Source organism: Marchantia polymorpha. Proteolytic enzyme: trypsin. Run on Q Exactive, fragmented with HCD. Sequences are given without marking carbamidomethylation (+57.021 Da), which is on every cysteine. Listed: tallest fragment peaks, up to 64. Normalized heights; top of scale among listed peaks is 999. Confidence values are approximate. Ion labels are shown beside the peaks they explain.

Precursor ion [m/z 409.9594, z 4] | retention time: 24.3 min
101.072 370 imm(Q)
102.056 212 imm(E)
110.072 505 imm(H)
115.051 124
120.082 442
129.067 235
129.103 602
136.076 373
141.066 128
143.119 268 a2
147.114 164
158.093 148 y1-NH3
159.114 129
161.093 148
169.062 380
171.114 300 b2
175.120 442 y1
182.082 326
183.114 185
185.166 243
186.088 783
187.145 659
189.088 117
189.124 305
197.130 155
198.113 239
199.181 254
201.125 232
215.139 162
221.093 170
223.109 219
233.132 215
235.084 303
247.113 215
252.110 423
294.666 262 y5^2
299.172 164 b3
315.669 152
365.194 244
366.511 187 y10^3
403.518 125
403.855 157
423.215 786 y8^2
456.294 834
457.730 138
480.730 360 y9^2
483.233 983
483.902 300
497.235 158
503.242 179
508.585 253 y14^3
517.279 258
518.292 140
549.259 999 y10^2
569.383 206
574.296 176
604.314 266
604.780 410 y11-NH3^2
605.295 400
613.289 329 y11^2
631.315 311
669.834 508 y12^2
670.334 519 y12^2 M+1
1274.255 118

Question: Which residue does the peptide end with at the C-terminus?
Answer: It is arginine (R).

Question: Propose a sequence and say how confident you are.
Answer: {"LGQLQHDAADREAGR": 0.99}

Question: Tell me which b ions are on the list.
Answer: b2 and b3.